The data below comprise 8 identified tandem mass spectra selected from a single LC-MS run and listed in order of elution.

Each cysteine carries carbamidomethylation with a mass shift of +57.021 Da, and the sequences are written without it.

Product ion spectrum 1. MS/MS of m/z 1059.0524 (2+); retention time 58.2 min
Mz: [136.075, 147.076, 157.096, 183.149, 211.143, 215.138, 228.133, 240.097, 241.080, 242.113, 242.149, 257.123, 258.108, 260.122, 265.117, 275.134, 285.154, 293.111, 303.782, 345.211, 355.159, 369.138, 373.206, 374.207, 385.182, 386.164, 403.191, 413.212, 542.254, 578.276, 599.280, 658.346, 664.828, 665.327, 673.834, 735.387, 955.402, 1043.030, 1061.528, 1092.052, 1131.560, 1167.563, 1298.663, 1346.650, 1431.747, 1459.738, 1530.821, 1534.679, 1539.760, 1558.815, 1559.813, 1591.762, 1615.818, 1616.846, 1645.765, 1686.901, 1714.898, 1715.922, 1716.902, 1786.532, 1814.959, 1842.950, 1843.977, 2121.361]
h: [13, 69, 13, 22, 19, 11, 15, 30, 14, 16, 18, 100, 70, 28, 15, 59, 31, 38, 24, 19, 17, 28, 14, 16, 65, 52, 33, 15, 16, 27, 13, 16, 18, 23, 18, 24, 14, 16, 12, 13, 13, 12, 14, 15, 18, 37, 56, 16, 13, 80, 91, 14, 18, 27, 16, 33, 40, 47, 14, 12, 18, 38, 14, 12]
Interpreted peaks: 147.076 is y1 +Q | 275.134 is y2 +Q | 403.191 is y3 +Q | 658.346 is y6 +VGV | 242.149 is b2 +IQ | 1131.560 is b10 | 1346.650 is b12 +NT | 673.834 is b12++ | 1459.738 is b13 +L | 1558.815 is b14 +V | 1615.818 is b15 +G | 1714.898 is b16 +V | 1842.950 is b17 +Q | 257.123 is y2-H2O | 258.108 is y2-NH3 | 385.182 is y3-H2O | 386.164 is y3-NH3 | 542.254 is y5-NH3 | 664.828 is b12-H2O++ | 665.327 is b12-NH3++ | 1431.747 is a13 | 1530.821 is a14 | 1686.901 is a16 | 1814.959 is a17 | 285.154 is GVQ internal | 413.212 is GVQQ internal | 1559.813 is b14 M+1
Peptide: IQTLADRDFANTLVGVQQQ
Est. probability: 99%
Other candidates: -

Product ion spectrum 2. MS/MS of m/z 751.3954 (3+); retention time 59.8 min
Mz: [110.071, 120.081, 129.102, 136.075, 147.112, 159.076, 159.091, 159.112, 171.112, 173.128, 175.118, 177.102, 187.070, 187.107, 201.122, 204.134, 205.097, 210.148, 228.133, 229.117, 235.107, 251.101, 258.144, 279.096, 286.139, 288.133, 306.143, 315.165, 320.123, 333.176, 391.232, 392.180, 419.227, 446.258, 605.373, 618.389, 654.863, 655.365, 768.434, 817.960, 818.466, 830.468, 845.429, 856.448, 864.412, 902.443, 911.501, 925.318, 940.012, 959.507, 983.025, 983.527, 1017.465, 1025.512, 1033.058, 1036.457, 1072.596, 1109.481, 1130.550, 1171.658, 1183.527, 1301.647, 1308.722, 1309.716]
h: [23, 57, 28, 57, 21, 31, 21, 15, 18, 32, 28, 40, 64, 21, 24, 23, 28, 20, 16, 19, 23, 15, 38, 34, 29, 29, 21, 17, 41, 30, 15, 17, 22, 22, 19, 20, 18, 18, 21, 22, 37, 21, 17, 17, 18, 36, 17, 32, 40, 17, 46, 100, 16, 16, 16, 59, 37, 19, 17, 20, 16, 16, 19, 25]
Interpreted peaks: 175.118 is y1 +R | 618.389 is y5 | 830.468 is y7 +PD | 959.507 is y8 +E | 1072.596 is y9 +I | 1171.658 is y10 +V | 1308.722 is y11 +H | 654.863 is y11++ | 817.960 is y15++ | 983.025 is y18++ +SGW | 187.070 is b2 +DA | 286.139 is b3 +V | 159.076 is a2 | 258.144 is a3 | 228.133 is GAV internal | 315.165 is AVSG internal | 110.071 is H immonium | 159.091 is W immonium | 655.365 is y11++ M+1 | 818.466 is y15++ M+1 | 983.527 is y18++ M+1 | 1309.716 is y11 M+1
Peptide: DAVSGWGAVVHVIEPDKITTR selected as M+2
Est. probability: 90%
Other candidates: -

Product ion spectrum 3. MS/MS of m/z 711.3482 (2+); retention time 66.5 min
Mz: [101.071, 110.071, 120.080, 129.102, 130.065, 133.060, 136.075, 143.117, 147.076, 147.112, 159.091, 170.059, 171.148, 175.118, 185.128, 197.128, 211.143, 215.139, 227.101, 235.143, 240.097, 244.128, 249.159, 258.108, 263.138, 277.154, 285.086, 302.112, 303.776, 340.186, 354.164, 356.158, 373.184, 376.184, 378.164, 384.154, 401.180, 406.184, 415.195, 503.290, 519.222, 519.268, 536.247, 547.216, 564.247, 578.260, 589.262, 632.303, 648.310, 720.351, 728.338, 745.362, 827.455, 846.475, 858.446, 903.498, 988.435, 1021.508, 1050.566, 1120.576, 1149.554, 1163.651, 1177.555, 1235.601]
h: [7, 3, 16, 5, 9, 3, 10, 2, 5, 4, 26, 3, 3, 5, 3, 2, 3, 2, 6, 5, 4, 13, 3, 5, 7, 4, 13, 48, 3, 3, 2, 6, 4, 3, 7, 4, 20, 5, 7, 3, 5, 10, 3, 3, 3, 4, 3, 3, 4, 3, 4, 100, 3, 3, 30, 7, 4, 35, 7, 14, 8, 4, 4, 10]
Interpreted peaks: 175.118 is y1 +R | 406.184 is y3 +AC | 519.268 is y4 +L | 648.310 is y5 +E | 745.362 is y6 +P | 373.184 is y6++ | 858.446 is y7 +L | 1021.508 is y8 +Y | 1120.576 is y9 +V | 1235.601 is y10 +D | 302.112 is b2 +WD | 401.180 is b3 +V | 564.247 is b4 +Y | 728.338 is y6-NH3 | 536.247 is a4 | 185.128 is LA internal | 211.143 is LP internal | 227.101 is PE internal | 235.143 is VY-CO internal | 249.159 is YL-CO internal | 263.138 is VY internal | 277.154 is YL internal | 340.186 is LPE internal | 378.164 is DVY internal | 136.075 is Y immonium | 159.091 is W immonium
Peptide: WDVYLPELACR
Est. probability: 99%
Other candidates: -

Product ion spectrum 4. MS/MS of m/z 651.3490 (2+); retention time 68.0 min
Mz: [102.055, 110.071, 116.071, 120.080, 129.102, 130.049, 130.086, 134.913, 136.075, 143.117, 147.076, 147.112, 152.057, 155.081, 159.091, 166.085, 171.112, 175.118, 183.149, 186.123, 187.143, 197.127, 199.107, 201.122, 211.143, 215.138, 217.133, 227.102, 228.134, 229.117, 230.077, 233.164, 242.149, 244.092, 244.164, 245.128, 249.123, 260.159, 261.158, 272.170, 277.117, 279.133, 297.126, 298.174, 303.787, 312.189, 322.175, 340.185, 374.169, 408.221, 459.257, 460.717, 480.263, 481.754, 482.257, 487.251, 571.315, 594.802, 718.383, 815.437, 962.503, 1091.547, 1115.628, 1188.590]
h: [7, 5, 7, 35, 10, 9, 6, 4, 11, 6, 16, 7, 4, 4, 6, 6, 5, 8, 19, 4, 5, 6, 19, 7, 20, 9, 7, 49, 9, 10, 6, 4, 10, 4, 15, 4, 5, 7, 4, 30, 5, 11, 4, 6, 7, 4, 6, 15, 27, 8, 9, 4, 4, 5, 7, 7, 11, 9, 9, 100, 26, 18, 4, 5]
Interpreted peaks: 175.118 is y1 +R | 272.170 is y2 +P | 571.315 is y5 +GLE | 718.383 is y6 +F | 815.437 is y7 +P | 408.221 is y7++ | 962.503 is y8 +F | 481.754 is y8++ | 1091.547 is y9 +E | 1188.590 is y10 +P | 594.802 is y10++ | 211.143 is b2 +LP | 340.185 is b3 +E | 487.251 is b4 +F | 322.175 is b3-H2O | 183.149 is a2 | 312.189 is a3 | 459.257 is a4 | 143.117 is GL-CO internal | 171.112 is GL internal | 199.107 is PE-CO internal | 217.133 is FP-CO internal | 227.102 is PE internal | 245.128 is FP internal | 249.123 is EF-CO internal | 277.117 is EF internal | 374.169 is PEF internal | 102.055 is E immonium | 120.080 is F immonium
Peptide: LPEFPFGLEPR
Est. probability: 99%
Other candidates: -

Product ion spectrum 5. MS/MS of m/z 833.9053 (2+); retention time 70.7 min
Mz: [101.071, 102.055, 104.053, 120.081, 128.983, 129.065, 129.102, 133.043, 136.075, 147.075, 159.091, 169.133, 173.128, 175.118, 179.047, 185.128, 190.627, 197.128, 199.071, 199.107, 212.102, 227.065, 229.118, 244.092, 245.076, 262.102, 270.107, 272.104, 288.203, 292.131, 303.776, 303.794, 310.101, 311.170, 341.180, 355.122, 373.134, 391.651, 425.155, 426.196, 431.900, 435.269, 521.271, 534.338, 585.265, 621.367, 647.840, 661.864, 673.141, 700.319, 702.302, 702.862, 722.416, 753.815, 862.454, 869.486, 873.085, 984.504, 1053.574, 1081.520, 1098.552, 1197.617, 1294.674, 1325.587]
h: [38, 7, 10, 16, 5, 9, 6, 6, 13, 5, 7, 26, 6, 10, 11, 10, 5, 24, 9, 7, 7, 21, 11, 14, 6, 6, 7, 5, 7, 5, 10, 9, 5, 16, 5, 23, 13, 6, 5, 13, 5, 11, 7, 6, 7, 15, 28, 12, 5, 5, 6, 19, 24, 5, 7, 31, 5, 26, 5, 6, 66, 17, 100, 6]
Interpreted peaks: 175.118 is y1 +R | 288.203 is y2 +L | 435.269 is y3 +F | 534.338 is y4 +V | 621.367 is y5 +S | 722.416 is y6 +T | 869.486 is y7 +F | 984.504 is y8 +D | 1098.552 is y9 +N | 1197.617 is y10 +V | 1294.674 is y11 +P | 647.840 is y11++ | 245.076 is b2 +ED | 373.134 is b3 +Q | 1081.520 is y9-NH3 | 702.862 is y12-H2O++ | 227.065 is b2-H2O | 355.122 is b3-H2O | 102.055 is a1 | 169.133 is PV-CO internal | 197.128 is PV internal | 244.092 is DQ internal | 311.170 is PVN internal | 426.196 is PVND internal | 101.071 is Q immonium | 120.081 is F immonium
Peptide: EDQPVNDFTSVFLR
Est. probability: 99%
Other candidates: -

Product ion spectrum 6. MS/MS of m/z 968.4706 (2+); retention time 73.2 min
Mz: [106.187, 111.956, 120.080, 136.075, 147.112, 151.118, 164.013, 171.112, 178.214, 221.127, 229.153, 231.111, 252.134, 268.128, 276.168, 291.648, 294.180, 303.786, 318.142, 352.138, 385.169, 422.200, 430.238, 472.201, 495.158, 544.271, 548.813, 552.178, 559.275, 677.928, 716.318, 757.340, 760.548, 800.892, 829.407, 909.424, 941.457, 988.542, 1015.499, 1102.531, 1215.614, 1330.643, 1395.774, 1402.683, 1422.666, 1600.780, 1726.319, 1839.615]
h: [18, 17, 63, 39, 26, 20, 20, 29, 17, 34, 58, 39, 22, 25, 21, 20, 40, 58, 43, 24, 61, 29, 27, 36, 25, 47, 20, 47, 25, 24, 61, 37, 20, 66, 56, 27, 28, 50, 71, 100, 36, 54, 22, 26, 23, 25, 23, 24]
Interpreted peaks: 147.112 is y1 +K | 294.180 is y2 +F | 544.271 is y4 +SY | 716.318 is y6 +GD | 829.407 is y7 +L | 1015.499 is y9 +SV | 1102.531 is y10 +S | 1215.614 is y11 +I | 1330.643 is y12 +D | 276.168 is y2-H2O | 231.111 is b2-H2O | 318.142 is b3-H2O | 221.127 is a2 | 171.112 is LG internal | 385.169 is PTAD internal | 120.080 is F immonium | 136.075 is Y immonium
Peptide: FTSPTADISSVLGDSYFK selected as M+1
Est. probability: 99%
Other candidates: -

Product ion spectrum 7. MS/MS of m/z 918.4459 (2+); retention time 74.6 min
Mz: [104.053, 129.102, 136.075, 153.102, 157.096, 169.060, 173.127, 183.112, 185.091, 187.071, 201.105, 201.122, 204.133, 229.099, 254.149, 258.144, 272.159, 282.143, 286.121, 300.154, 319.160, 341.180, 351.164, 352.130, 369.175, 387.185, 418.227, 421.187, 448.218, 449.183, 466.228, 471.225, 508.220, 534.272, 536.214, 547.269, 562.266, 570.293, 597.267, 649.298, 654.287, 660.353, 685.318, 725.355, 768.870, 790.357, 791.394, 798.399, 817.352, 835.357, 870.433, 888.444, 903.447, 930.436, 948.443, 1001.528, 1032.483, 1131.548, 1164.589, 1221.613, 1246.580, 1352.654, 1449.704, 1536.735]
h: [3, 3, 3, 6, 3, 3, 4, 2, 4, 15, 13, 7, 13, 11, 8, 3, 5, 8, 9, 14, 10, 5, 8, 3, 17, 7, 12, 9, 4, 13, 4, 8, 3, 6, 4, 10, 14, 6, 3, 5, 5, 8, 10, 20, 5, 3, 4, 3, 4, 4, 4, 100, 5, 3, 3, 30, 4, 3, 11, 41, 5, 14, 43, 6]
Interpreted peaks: 204.133 is y2 +GK | 319.160 is y3 +D | 418.227 is y4 +V | 547.269 is y5 +E | 660.353 is y6 +L | 791.394 is y7 +M | 888.444 is y8 +P | 1001.528 is y9 +L | 1164.589 is y10 +Y | 1221.613 is y11 +G | 1352.654 is y12 +M | 1449.704 is y13 +P | 725.355 is y13++ | 1536.735 is y14 +S | 768.870 is y14++ | 187.071 is b2 +EG | 300.154 is b3 +L | 387.185 is b4 +S | 835.357 is b8 | 948.443 is b9 +L | 129.102 is y1-H2O | 870.433 is y8-H2O | 169.060 is b2-H2O | 282.143 is b3-H2O | 369.175 is b4-H2O | 466.228 is b5-H2O | 597.267 is b6-H2O | 654.287 is b7-H2O | 817.352 is b8-H2O | 930.436 is b9-H2O | 272.159 is a3 | 157.096 is SP-CO internal | 173.127 is LS-CO internal | 183.112 is LS-H2O internal | 185.091 is SP internal | 201.105 is PM-CO internal | 201.122 is LS internal | 229.099 is PM internal | 258.144 is GLS internal | 286.121 is PMG internal | 352.130 is MGY internal | 449.183 is PMGY internal | 471.225 is PMLE internal | 562.266 is PMGYL internal | 570.293 is PMLEV internal | 685.318 is PMLEVD internal | 104.053 is M immonium | 136.075 is Y immonium
Peptide: EGLSPMGYLPMLEVDGK
Est. probability: 99%
Other candidates: -

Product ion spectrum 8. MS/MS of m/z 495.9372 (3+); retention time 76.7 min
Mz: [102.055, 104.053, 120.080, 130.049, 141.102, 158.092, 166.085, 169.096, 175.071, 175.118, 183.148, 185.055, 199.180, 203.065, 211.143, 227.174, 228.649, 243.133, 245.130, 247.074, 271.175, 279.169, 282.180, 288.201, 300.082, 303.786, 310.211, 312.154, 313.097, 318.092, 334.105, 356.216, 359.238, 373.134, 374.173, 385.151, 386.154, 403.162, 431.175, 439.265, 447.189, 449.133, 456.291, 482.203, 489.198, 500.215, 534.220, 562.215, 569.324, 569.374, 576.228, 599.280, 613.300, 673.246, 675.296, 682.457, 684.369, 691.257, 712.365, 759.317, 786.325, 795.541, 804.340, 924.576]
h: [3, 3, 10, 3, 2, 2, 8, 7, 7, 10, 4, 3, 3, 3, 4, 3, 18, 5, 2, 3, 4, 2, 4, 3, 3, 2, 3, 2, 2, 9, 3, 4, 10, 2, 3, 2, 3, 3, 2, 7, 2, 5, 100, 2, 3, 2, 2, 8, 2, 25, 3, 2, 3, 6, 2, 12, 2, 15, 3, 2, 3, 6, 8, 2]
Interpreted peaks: 175.118 is y1 +R | 288.201 is y2 +I | 359.238 is y3 +A | 456.291 is y4 +P | 228.649 is y4++ | 569.374 is y5 +L | 682.457 is y6 +L | 795.541 is y7 +L | 924.576 is y8 +E | 203.065 is b2 +DS | 318.092 is b3 +D | 449.133 is b4 +M | 562.215 is b5 +L | 691.257 is b6 +E | 804.340 is b7 +L | 158.092 is y1-NH3 | 271.175 is y2-NH3 | 439.265 is y4-NH3 | 185.055 is b2-H2O | 300.082 is b3-H2O | 673.246 is b6-H2O | 786.325 is b7-H2O | 175.071 is a2 | 534.220 is a5 | 141.102 is PA-CO internal | 169.096 is PA internal | 183.148 is LP-CO internal | 199.180 is LL-CO internal | 211.143 is LP internal | 227.174 is LL internal | 243.133 is LE internal | 245.130 is ML internal | 247.074 is DM internal | 282.180 is LPA internal | 334.105 is SDM internal | 356.216 is LEL internal | 374.173 is MLE internal | 447.189 is SDML internal | 489.198 is DMLE internal | 102.055 is E immonium | 104.053 is M immonium
Peptide: DSDMLELLLPAIR
Est. probability: 99%
Other candidates: -

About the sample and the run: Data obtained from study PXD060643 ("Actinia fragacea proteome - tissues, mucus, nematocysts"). The sample was obtained from Actinia fragacea. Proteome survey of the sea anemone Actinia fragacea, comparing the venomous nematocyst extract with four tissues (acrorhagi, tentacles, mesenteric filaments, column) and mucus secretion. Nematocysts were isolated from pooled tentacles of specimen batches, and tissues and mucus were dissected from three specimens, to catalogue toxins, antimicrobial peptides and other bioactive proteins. Proteins were proteolysed with trypsin. MS2 spectra: HCD, acquired on Q Exactive HF.